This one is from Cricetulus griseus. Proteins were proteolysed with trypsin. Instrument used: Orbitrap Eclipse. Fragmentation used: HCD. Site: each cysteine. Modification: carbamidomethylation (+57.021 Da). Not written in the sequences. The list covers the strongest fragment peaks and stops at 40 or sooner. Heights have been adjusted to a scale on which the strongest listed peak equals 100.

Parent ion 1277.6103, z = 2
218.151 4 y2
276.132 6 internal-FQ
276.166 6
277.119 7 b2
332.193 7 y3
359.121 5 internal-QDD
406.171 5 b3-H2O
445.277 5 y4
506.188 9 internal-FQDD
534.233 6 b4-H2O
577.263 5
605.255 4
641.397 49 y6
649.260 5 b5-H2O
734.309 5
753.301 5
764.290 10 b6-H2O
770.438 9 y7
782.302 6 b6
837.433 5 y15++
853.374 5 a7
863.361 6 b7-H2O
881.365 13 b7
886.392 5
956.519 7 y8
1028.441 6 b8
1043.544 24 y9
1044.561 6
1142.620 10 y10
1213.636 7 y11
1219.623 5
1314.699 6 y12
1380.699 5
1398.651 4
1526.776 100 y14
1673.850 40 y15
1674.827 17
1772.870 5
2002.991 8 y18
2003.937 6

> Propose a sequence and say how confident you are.
EFFQDDVFPDTAVSWEPVLNAK
Estimated confidence: 99%

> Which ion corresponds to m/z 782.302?
Peak at m/z 782.302, assigned b6: the first 6 residues (EFFQDD), charge 1+.

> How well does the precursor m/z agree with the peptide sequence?
The error is -0.1 ppm, given a calculated m/z of 1277.6105.